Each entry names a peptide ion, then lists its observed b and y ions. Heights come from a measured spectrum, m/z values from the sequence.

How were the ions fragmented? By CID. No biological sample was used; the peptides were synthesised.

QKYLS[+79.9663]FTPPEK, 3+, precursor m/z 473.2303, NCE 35
147.113	42	y1
235.634	333	y4(2+)
276.155	42	y2
286.158	312	y5(2+)
350.657	167	b5(2+)
359.692	271	y6(2+)
373.208	500	y3
420.224	21	b3
443.191	250	y7(2+)
470.261	21	y4
499.733	42	y8(2+)
571.309	999	y5
636.289	62	b10(2+)
645.312	62	y10(2+)
700.307	167	b5
718.377	250	y6
847.375	42	b6
948.423	21	b7

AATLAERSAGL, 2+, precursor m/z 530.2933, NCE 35
189.123	255	y2
244.129	128	b3
260.160	64	y3
347.193	106	y4
357.213	149	b4
400.717	106	b8(2+)
408.732	64	y8(2+)
428.250	255	b5
436.235	128	b9(2+)
459.256	680	y9(2+)
464.746	617	b10(2+)
494.775	128	y10(2+)
503.294	276	y5
557.293	85	b6
632.336	659	y6
703.373	999	y7
713.394	234	b7
800.426	213	b8
816.457	213	y8
871.463	872	b9
917.505	85	y9
928.485	213	b10

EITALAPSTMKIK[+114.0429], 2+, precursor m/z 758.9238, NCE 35
243.134	30	b2
261.156	30	y1
344.182	20	b3
374.240	30	y2
411.231	20	y6(2+)
415.219	70	b4
459.758	40	y7(2+)
495.276	40	y8(2+)
502.335	40	y3
528.303	90	b5
551.818	30	y9(2+)
572.308	50	b11(2+)
587.337	70	y10(2+)
599.340	200	b6
628.850	100	b12(2+)
633.375	60	y4
637.860	150	y11(2+)
694.403	110	y12(2+)
696.393	70	b7
734.423	100	y5
783.425	10	b8
821.455	40	y6
884.472	30	b9
918.508	999	y7
989.545	500	y8
1015.513	30	b10
1102.629	100	y9
1143.608	20	b11
1173.666	30	y10
1256.692	10	b12
1274.714	40	y11

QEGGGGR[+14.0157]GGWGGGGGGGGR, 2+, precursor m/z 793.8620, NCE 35
289.162	10	y3
346.183	10	y4
403.205	20	y5
460.226	20	y6
466.210	10	y12(2+)
517.248	30	y7
551.268	20	y13(2+)
564.253	10	b13(2+)
574.269	50	y8
579.779	30	y14(2+)
592.763	10	b14(2+)
608.290	40	y15(2+)
621.274	20	b15(2+)
631.291	130	y9
636.801	40	y16(2+)
649.785	10	b16(2+)
656.311	90	b7
665.311	999	y17(2+)
678.295	20	b17(2+)
706.806	50	b18(2+)
713.333	20	b8
729.833	70	y18(2+)
770.354	30	b9
817.370	50	y10
874.391	80	y11
931.413	340	y12
956.433	20	b10
1013.455	20	b11
1070.476	20	b12
1127.498	10	b13
1184.519	10	b14
1241.541	30	b15
1298.562	20	b16
1412.605	50	b18

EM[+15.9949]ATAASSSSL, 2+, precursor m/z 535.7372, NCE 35
219.134	192	y2
277.085	77	b2
306.166	77	y3
348.122	77	b3
393.198	308	y4
449.170	115	b4
480.230	999	y5
520.207	269	b5
551.267	192	y6
591.244	615	b6
622.304	115	y7
678.276	327	b7
723.352	135	y8
765.308	135	b8
794.389	38	y9
852.340	327	b9
939.372	231	b10
941.424	38	y10

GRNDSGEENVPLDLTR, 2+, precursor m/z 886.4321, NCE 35
276.167	20	y2
328.173	50	b3
389.251	599	y3
443.200	490	b4
504.278	70	y4
528.788	20	y9(2+)
529.729	20	b10(2+)
530.232	40	b5
578.255	20	b11(2+)
587.253	40	b6
617.362	30	y5
621.820	10	y11(2+)
665.336	20	y12(2+)
714.414	649	y6
716.296	260	b7
722.849	20	y13(2+)
748.852	30	b14(2+)
799.376	40	b15(2+)
813.483	120	y7
845.338	250	b8
857.921	60	y15(2+)
927.526	290	y8
959.381	110	b9
1056.568	270	y9
1058.450	360	b10
1185.611	20	y10
1242.632	100	y11
1268.587	80	b12
1329.664	749	y12
1383.614	999	b13
1444.691	60	y13
1496.698	50	b14
1558.734	60	y14
1597.745	50	b15